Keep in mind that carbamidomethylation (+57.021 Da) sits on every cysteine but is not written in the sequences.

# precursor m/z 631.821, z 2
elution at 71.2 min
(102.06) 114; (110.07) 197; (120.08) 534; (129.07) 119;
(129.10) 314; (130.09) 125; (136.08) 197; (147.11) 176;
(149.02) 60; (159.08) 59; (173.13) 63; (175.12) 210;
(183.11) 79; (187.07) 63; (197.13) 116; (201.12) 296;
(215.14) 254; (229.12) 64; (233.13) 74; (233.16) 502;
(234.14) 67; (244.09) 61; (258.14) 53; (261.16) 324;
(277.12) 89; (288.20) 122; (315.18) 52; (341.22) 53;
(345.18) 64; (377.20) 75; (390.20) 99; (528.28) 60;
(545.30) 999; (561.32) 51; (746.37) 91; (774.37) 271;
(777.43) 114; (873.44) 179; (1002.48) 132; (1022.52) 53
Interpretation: LFEVGGDPATTR (0.90)
Bonds covered: 5 of 11 | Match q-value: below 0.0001 | From protein: Serine/threonine-protein phosphatase (A0A3Q0KL25) | Position in protein: 100-111
Fragment assignments: 175.12 [y1] | 545.30 [y5] | 774.37 [y8] | 873.44 [y9] | 1002.48 [y10] | 261.16 [b2] | 390.20 [b3] | 528.28 [b5-18] | 233.16 [a2] | 201.12 [int EV-28] | 229.12 [int EV] | 277.12 [int FE] | 102.06 [immonium E] | 120.08 [immonium F]

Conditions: The sample material stems from Schistosoma mansoni. Recorded for this sample: material: male posterior third (back end); time: adult, 45 days after mouse infection; sex: male. Protease for the digest: trypsin.